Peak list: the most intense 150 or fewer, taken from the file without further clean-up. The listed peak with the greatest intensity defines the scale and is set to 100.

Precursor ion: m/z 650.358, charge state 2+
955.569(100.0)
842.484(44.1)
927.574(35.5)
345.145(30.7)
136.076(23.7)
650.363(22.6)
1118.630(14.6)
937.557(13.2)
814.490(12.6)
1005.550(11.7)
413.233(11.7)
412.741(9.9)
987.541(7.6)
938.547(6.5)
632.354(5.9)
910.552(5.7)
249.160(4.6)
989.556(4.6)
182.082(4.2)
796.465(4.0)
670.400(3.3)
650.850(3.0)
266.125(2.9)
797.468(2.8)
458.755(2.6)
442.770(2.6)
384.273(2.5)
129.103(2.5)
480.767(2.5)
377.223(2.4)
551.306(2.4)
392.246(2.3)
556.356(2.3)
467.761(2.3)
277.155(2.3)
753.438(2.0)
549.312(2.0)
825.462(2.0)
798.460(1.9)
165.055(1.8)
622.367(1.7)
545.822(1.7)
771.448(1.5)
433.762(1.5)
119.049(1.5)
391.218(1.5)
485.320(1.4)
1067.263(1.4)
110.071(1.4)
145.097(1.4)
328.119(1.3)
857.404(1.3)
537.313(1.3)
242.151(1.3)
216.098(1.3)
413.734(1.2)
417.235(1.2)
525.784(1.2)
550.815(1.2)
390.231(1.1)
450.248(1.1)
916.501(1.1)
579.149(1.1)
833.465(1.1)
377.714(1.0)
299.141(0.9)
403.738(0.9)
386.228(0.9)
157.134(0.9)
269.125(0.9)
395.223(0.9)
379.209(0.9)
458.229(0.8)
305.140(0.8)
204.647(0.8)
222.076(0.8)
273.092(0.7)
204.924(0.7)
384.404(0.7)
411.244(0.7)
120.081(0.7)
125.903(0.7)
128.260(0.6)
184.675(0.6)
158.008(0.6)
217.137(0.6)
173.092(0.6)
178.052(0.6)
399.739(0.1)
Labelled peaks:
- 955.569: b9
- 842.484: b8
- 927.574: a9
- 345.145: y2
- 136.076: immonium Y
- 1118.630: b10
- 937.557: b9-H2O
- 814.490: a8
- 413.233: b8-NH3 2+
- 412.741: b8-H2O 2+
- 938.547: b9-NH3
- 249.160: internal-IY-CO
- 182.082: y1
- 670.400: b6
- 384.273: b3
- 377.223: b7-H2O 2+
- 551.306: b10-NH3 2+
- 556.356: b5
- 277.155: internal-IY
- 753.438: b7-H2O
- 825.462: b8-NH3
- 771.448: b7
- 485.320: b4
- 145.097: internal-TA-CO
- 216.098: internal-NT
- 413.734: b8-NH3 2+ iso1
- 550.815: b10-H2O 2+
- 377.714: b7-NH3 2+
- 386.228: b7 2+
- 458.229: y3
- 173.092: internal-TA
Top hit: RKVTANTAIYY
Confidence: confident
Mods: none
Monoisotopic mass: 1298.6983 Da
Intensity explained: 72%
Backbone bonds with an ion: 8 of 10
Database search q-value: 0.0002
Taxon: Homo sapiens

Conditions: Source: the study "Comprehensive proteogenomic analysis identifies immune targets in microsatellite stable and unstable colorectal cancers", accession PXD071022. Species sampled: Homo sapiens. Sample details: material: primary tumor tissue (colon); clinical group: colorectal adenocarcinoma; extract: HLA class I peptides (W6/32 immunoprecipitation). Sample preparation did not include digestion with a protease. Acquisition was done on Orbitrap Ascend.